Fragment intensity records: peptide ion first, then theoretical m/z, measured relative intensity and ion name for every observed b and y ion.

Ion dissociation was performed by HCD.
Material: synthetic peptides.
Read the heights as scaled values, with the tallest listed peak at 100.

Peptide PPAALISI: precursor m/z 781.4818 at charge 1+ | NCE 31
195.1128[6] (b2)
266.1499[26] (b3)
337.1870[53] (b4)
450.2711[100] (b5)
563.3552[63] (b6)
650.3872[18] (b7)
684.4291[6] (y7)

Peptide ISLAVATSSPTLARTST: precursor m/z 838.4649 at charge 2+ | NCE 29
201.1234[16] (b2)
314.2074[21] (b3)
385.2445[39] (b4)
423.7376[1] (y8++)
464.2463[10] (y4)
484.3130[12] (b5)
535.2834[10] (y5)
555.3501[5] (b6)
648.3675[4] (y6)
656.3978[2] (b7)
749.4152[3] (y7)
846.4680[59] (y8)
933.5000[41] (y9)
1020.5320[52] (y10)
1121.5797[71] (y11)
1192.6168[100] (y12)
1291.6852[31] (y13)
1362.7223[13] (y14)
1368.7845[1] (b14)
1475.8064[2] (y15)
1562.8384[1] (y16)

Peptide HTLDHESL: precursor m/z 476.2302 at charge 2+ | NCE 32
110.0706[100] (imm(H))
132.1019[12] (y1)
219.1339[19] (y2)
239.1139[20] (b2)
302.6455[55] (b5++)
367.1668[40] (b6++)
410.6828[23] (b7++)
467.2249[60] (b4)
485.2354[6] (y4)
604.2838[25] (b5)
713.3464[5] (y6)
733.3264[5] (b6)
814.3941[10] (y7)

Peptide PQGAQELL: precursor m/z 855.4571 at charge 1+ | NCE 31
226.1186[82] (b2)
283.1401[58] (b3)
354.1772[100] (b4)
482.2358[72] (b5)
611.2784[96] (b6)
724.3624[71] (b7)
758.4043[9] (y7)

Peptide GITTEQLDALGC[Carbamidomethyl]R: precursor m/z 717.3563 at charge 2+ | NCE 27
171.1128[24] (b2)
175.1190[5] (y1)
272.1605[23] (b3)
335.1496[10] (y2)
373.2082[4] (b4)
392.1711[70] (y3)
466.7346[5] (y8++)
502.2508[8] (b5)
505.2551[28] (y4)
531.2559[6] (y9++)
576.2922[43] (y5)
581.7797[10] (y10++)
630.3093[7] (b6)
632.3035[19] (y11++)
688.8456[1] (y12++)
691.3192[100] (y6)
743.3934[9] (b7)
804.4033[81] (y7)
858.4203[4] (b8)
929.4575[6] (b9)
932.4619[95] (y8)
1042.5415[3] (b10)
1061.5044[59] (y9)
1162.5521[47] (y10)
1263.5997[28] (y11)

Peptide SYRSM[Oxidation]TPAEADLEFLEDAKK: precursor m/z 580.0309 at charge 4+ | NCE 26
147.1128[5] (y1)
251.1026[1] (b2)
275.2078[1] (y2)
321.1392[6] (b5++)
346.2449[3] (y3)
352.2029[4] (y6++)
371.6631[19] (b6++)
407.2037[3] (b3)
420.1895[4] (b7++)
425.7371[9] (y7++)
455.7080[4] (b8++)
461.2718[8] (y4)
490.2584[2] (y8++)
494.2358[3] (b4)
520.2293[4] (b9++)
525.9349[52] (y14+++)
546.8004[4] (y9++)
559.6174[3] (y15+++)
590.3144[20] (y5)
613.2614[6] (b11++)
639.8325[21] (y11++)
641.2712[11] (b5)
669.8033[2] (b12++)
689.6736[9] (y18+++)
703.3985[13] (y6)
704.3538[27] (y12++)
734.3246[1] (b13++)
739.8723[31] (y13++)
742.3188[26] (b6)
744.0281[4] (y19+++)
788.3987[100] (y14++)
838.9225[7] (y15++)
850.4669[18] (y7)
910.4088[2] (b8)
979.5095[7] (y8)
1092.5935[1] (y9)
1278.6576[1] (y11)

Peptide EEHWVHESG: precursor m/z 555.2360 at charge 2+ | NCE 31
163.0713[29] (y2)
259.0925[49] (b2)
292.1139[13] (y3)
396.1514[51] (b3)
409.6826[69] (b6++)
426.1934[100] (y7++)
429.1729[49] (y4)
474.2039[71] (b7++)
490.7147[20] (y8++)
517.7200[31] (b8++)
528.2413[33] (y5)
582.2307[27] (b4)
681.2991[33] (b5)
714.3206[47] (y6)
851.3795[24] (y7)

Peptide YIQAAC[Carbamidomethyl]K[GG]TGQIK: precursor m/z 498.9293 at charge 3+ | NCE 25
147.1128[19] (y1)
260.1969[9] (y2)
277.1547[35] (b2)
394.7349[5] (y6++)
405.2133[12] (b3)
445.2769[30] (y4)
474.7502[27] (y7++)
476.2504[9] (b4)
510.2688[25] (y8++)
545.7873[44] (y9++)
546.3246[49] (y5)
609.8166[100] (y10++)
666.3586[39] (y11++)
788.4625[14] (y6)
948.4931[13] (y7)
1019.5302[19] (y8)
1090.5674[10] (y9)

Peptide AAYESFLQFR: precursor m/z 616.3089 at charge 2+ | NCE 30
143.0815[13] (b2)
175.1190[6] (y1)
306.1448[14] (b3)
322.1874[14] (y2)
435.1874[3] (b4)
450.2459[23] (y3)
522.2195[3] (b5)
545.2719[3] (y8++)
563.3300[28] (y4)
710.3984[29] (y5)
797.4304[100] (y6)
926.4730[57] (y7)
1089.5364[26] (y8)

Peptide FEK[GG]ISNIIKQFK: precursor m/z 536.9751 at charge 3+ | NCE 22
147.1128[6] (y1)
277.1183[28] (b2)
332.2130[7] (y5++)
422.2398[4] (y3)
473.7533[4] (b7++)
489.2926[14] (y8++)
519.2562[11] (b3)
530.2953[9] (b8++)
545.8346[34] (y9++)
550.3348[14] (y4)
632.3402[6] (b4)
658.3721[7] (b10++)
663.4188[18] (y5)
666.9036[100] (y10++)
731.4248[24] (y11++)
731.9062[18] (b11++)
833.4152[7] (b6)
946.4993[8] (b7)

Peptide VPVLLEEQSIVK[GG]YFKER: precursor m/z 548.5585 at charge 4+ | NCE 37
175.1190[21] (y1)
197.1284[50] (b2)
290.1661[3] (y4++)
296.1969[21] (b3)
304.1616[17] (y2)
371.6978[3] (y5++)
409.2809[36] (b4)
432.2565[26] (y3)
492.7667[52] (y6++)
522.3650[23] (b5)
542.3009[82] (y7++)
579.3250[45] (y4)
598.8430[21] (y8++)
642.3589[53] (y9++)
651.4076[28] (b6)
706.3882[6] (y10++)
742.3882[100] (y5)
770.9095[4] (y11++)
780.4502[14] (b7)
835.4308[6] (y12++)
891.9729[3] (y13++)
908.5088[3] (b8)
948.5149[3] (y14++)
984.5261[56] (y6)
1083.5946[36] (y7)
1196.6786[5] (y8)
1283.7107[6] (y9)
1411.7692[2] (y10)
1540.8118[1] (y11)

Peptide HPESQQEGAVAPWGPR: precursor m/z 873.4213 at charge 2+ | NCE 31
175.1190[3] (y1)
235.1190[100] (b2)
272.1717[3] (y2)
329.1932[10] (y3)
364.1616[7] (b3)
451.1936[3] (b4)
515.2725[3] (y4)
579.2521[3] (b5)
612.3253[45] (y5)
683.3624[34] (y6)
707.3107[3] (b6)
782.4308[19] (y7)
804.8919[48] (y15++)
836.3533[4] (b7)
853.4679[11] (y8)
910.4894[53] (y9)
964.4119[6] (b9)
1039.5320[39] (y10)
1063.4803[3] (b10)
1134.5175[9] (b11)
1167.5906[32] (y11)
1295.6492[14] (y12)
1382.6812[91] (y13)
1474.6710[2] (b14)
1511.7238[66] (y14)
1608.7765[38] (y15)

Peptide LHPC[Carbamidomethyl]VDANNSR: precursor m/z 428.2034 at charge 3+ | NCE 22
175.1190[5] (y1)
188.6006[2] (y3++)
245.6221[8] (y4++)
251.1503[54] (b2)
254.6205[14] (b4++)
262.1510[26] (y2)
281.1406[13] (y5++)
304.1547[11] (b5++)
338.6541[8] (y6++)
361.6682[66] (b6++)
376.1939[78] (y3)
388.1883[2] (y7++)
397.1867[17] (b7++)
454.2082[3] (b8++)
490.2368[100] (y4)
508.2337[93] (b4)
511.2296[2] (b9++)
516.7300[22] (y9++)
561.2739[78] (y5)
585.2595[2] (y10++)
607.3021[32] (b5)
676.3009[62] (y6)
722.3290[51] (b6)
775.3693[4] (y7)
793.3661[21] (b7)
907.4091[4] (b8)

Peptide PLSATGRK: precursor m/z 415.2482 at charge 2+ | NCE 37
147.1128[5] (y1)
211.1441[24] (b2)
461.2831[5] (y4)
532.3202[16] (y5)
619.3522[100] (y6)
732.4363[46] (y7)